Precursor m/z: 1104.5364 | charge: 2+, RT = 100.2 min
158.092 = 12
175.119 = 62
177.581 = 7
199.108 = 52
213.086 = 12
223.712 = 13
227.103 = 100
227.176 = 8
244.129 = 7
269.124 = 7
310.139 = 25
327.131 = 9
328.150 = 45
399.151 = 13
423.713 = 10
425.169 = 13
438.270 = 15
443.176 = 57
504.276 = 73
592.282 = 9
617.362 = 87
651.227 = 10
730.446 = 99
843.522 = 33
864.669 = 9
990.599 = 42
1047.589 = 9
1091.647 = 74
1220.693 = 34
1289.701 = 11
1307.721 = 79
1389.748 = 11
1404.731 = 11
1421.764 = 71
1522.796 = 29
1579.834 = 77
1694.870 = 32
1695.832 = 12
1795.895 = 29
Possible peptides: {"ADPETDGTNSETFIILSLER": "high"}
Modified residues: none; Molecular formula: C94H150N24O37; Share of listed intensity explained: 86%; Bonds covered: 13 of 19; Taxon: Priestia megaterium; Residues the ladder does not order: A1-E4, G7-T8, S17-E19
Peaks accounted for: 158.09 [y1-NH3+] | 175.12 [y1+] | 199.11 [internal PE-CO] | 213.09 [internal DP] | 227.10 [internal PE] | 227.18 [internal II] | 310.14 [internal PET-H2O] | 328.15 [internal PET] | 443.18 [internal DPET] | 504.28 [y4+] | 617.36 [y5+] | 730.45 [y6+] | 843.52 [y7+] | 990.60 [y8+] | 1091.65 [y9+] | 1220.69 [y10+] | 1289.70 [y11-H2O+] | 1307.72 [y11+] | 1404.73 [y12-NH3+] | 1421.76 [y12+] | 1579.83 [y14+] | 1694.87 [y15+] | 1795.90 [y16+]

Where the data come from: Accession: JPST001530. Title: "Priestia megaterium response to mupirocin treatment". Sampled organism(s): Priestia megaterium NBRC 15308 = ATCC 14581. The sample: strain: NBRC 15308 (ATCC 14581). The digestion used trypsin. Spectra were acquired on Q Exactive.